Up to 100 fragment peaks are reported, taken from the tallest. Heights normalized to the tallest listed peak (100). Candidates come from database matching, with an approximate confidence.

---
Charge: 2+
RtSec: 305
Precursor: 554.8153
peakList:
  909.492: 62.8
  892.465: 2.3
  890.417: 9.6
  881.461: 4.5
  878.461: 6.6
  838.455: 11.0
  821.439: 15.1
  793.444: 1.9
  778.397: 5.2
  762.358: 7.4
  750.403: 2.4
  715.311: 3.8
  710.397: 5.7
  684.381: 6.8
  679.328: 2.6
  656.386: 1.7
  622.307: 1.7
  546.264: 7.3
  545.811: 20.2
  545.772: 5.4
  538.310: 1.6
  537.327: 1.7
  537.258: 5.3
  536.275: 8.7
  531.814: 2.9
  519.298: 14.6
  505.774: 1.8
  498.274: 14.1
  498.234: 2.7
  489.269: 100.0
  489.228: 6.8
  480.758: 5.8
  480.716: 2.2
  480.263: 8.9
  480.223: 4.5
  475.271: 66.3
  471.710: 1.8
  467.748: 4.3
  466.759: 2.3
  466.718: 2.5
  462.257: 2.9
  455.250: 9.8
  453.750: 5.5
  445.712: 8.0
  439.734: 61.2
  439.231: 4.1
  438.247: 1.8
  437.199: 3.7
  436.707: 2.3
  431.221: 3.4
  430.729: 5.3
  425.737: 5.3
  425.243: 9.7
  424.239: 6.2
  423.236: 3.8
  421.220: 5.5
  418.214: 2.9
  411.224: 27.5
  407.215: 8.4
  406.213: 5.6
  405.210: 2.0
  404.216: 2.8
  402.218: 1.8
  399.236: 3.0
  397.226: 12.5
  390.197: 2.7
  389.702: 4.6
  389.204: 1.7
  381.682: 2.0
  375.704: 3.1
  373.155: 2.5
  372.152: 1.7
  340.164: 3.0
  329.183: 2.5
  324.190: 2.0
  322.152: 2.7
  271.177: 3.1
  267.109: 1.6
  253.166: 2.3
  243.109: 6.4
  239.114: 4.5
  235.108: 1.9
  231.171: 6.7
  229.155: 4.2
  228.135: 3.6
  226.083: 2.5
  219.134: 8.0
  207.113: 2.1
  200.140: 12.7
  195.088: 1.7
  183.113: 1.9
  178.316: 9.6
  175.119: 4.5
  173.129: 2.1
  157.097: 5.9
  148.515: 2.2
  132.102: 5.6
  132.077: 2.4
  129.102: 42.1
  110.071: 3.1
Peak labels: 110.071 Imm-H, 129.102 internal GV-CO, 132.102 y1, 157.097 internal GV, 183.113 b2-NH3, 195.088 internal HG, 200.140 b2, 231.171 y2, 239.114 internal EH-CO, 253.166 b3-H2O, 267.109 internal EH, 271.177 b3, 399.236 b4, 402.218 b7-H2O^2+, 411.224 b7^2+, 430.729 b8-H2O^2+, 431.221 b8-NH3^2+, 439.734 b8^2+, 455.250 y8^2+, 480.263 b9-H2O^2+, 480.758 b9-NH3^2+, 489.269 b9^2+, 519.298 y9^2+, 537.327 b5-H2O, 538.310 b5-NH3, 545.811 prec-H2O^2+, 656.386 a6, 684.381 b6, 710.397 y6, 793.444 a7, 821.439 b7, 838.455 y7, 878.461 b8, 892.465 y8-NH3, 909.492 y8
Sequences that fit:
  AKAQREHGVL 0.99
Modifications: none; Elemental formula: C47H81N17O14; Theoretical neutral mass: 1107.6149 Da; Mass error: +1.0 ppm; Explained intensity: 58%; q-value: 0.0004; Protein's organism: Homo sapiens; Neutral mass: 1107.616 Da; Residues whose order the peaks leave open: R5-E6

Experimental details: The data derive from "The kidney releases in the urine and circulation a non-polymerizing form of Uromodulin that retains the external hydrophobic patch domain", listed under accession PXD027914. The sample derives from Homo sapiens. Digestion of the proteins employed chymotrypsin. Peptide fragmentation: HCD.